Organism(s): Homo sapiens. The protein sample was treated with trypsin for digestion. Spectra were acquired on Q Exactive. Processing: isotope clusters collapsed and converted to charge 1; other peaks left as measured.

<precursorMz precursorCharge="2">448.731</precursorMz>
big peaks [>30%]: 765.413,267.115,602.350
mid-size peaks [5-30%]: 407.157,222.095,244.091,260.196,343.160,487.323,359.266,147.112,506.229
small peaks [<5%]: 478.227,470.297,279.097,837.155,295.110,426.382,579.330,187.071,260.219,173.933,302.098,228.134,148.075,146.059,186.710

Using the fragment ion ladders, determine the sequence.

Precursor m/z 448.731 at 2+ works out to 895.447 Da neutral mass.

y series | from C-terminus | start H2O + H+ (19.018):
y1 147.112: +128.094 = K
y2 260.196: +113.084 = L/I
y3 359.266: +99.070 = V
y4 487.323: +128.057 = Q
y5 602.350: +115.027 = D
y6 765.413: +163.063 = Y
Last y ion to whole peptide (MH+): 131.04 = M

Answer: the peptide is MYDQVLK, with calculated mass 895.447 Da. Caveat: nothing in these steps tells L from I.

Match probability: 0.99
Ions assigned: 147.112 is y1, 228.134 is internal QV, 244.091 is internal DQ, 260.196 is y2, 267.115 is a2, 279.097 is internal YD, 295.110 is b2, 343.160 is internal DQV, 359.266 is y3, 407.157 is internal YDQ, 470.297 is y4-NH3, 487.323 is y4, 602.350 is y5, 765.413 is y6